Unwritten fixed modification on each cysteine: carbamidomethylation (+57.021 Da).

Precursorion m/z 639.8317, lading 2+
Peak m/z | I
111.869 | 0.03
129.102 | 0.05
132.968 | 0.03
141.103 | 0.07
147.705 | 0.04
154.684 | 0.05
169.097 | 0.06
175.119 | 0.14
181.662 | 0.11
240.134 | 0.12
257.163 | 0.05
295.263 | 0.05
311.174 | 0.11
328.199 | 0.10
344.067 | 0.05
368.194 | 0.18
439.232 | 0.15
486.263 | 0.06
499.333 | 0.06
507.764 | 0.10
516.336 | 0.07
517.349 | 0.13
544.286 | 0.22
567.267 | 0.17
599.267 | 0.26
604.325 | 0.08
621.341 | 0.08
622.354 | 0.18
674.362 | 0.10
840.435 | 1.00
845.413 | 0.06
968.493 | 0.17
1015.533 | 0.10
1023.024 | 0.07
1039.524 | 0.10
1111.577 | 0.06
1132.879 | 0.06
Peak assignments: 175.119 -> y1 +R | 544.286 -> y6 | 840.435 -> y9 +PAQ | 968.493 -> y10 +Q | 1039.524 -> y11 +A | 169.097 -> b2 +AP | 240.134 -> b3 +A | 311.174 -> b4 +A | 439.232 -> b5 +Q | 141.103 -> a2 | 368.194 -> int. PAAQ
Leading candidate: APAAQPAQPGSAGR [fairly high]
PTMs: none
Chemical formula: C53H87N19O18
Backbone bonds with an ion: 6 of 13
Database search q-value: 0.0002
Protein's organism: Mycobacterium tuberculosis
Neutral mass: 1277.649 Da

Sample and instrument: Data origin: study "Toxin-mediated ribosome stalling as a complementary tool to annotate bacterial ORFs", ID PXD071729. Derived from Mycobacterium tuberculosis H37Rv. Enzyme: trypsin. Instrument used: Orbitrap Eclipse.